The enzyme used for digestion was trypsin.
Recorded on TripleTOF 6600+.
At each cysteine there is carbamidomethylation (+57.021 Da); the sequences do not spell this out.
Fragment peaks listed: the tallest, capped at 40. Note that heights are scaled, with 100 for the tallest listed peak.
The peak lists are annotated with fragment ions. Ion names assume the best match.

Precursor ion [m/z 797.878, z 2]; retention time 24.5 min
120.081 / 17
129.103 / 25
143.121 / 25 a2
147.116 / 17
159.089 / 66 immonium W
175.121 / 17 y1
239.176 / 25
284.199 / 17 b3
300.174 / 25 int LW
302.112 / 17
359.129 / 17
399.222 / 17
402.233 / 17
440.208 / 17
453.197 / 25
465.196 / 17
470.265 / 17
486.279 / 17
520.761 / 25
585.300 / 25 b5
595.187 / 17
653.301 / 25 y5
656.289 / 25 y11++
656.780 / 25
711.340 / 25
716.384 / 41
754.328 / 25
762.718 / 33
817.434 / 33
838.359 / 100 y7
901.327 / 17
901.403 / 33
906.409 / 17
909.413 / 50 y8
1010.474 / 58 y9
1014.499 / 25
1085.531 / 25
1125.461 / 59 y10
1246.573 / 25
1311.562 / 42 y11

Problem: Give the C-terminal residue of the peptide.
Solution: R, arginine.

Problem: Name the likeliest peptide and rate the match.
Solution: LGLWDTAGQAEYDR (very strong, 99%)